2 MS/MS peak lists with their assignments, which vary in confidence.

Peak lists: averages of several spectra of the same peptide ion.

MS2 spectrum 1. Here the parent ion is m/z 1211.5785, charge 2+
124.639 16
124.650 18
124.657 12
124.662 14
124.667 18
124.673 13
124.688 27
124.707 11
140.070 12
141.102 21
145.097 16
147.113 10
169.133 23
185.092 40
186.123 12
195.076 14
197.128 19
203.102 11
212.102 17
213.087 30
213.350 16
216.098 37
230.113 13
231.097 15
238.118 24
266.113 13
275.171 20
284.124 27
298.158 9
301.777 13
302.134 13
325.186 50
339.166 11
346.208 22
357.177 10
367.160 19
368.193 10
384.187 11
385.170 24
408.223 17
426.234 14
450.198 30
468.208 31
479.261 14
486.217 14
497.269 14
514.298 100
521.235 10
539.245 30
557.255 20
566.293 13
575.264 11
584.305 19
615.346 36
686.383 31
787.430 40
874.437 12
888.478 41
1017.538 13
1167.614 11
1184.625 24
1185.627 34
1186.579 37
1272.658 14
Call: ETATTAPVQTAS[Phospho]PAQTTATPAAGAK
Match probability: 0.70
Not ruled out: ETATTAPVQT[Phospho]ASPAQTTATPAAGAK [0.30]
These differ only in where the modification sits.
From protein: Cell division protein DamX (damX, P11557)
Interpreted peaks (top candidate): {"y(1)": 147.113, "y(3)": 275.171, "y(4)": 346.208, "y(6)": 514.298, "y(7)": 615.346, "y(8)": 686.383, "y(9)": 787.430, "y(10)": 888.478, "y(13)": 1184.625, "b(2)": 231.097, "b(3)": 302.134, "b(6)": 575.264, "y(6)-NH3": 497.269, "y(13)-NH3^2": 584.305, "b(2)-H2O": 213.087, "b(3)-H2O": 284.124, "b(4)-H2O": 385.170, "b(5)-H2O": 486.217, "b(6)-H2O": 557.255, "a(2)": 203.102, "internal-PVQ": 325.186, "internal-PAAGA": 368.193, "internal-PVQT": 426.234, "y(13) isotope": 1185.627}

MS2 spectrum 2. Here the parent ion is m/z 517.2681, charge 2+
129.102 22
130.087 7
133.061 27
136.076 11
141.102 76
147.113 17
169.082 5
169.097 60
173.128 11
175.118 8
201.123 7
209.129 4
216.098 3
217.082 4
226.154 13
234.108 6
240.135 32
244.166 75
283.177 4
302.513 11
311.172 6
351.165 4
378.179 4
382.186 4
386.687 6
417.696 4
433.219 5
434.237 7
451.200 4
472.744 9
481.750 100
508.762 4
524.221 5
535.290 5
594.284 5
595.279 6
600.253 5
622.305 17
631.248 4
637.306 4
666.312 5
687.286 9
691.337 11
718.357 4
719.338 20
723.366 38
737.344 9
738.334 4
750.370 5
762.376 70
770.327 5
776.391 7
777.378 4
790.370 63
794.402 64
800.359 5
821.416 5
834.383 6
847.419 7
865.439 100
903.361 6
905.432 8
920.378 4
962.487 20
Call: APAATSTPAPK and a sodium ion in place of a proton (+21.982 Da), position not fixed by the fragments
Match probability: 0.99
Not ruled out: nothing close
From protein: Cell division protein DamX (damX, P11557)
Interpreted peaks: {"y(4)": 434.237, "y(5)": 535.290, "y(7)": 723.366, "y(8)": 794.402, "y(9)^2": 433.219, "y(10)": 962.487, "y(10)^2": 481.750, "b(2)": 169.097, "b(3)": 240.135, "b(4)": 311.172, "b(10)": 865.439, "y(8)-H2O": 776.391, "y(8)-NH3": 777.378, "y(10)-H2O^2": 472.744, "b(9)-H2O": 750.370, "a(2)": 141.102, "a(4)": 283.177}

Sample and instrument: Sample from Escherichia coli. Fragmented using HCD.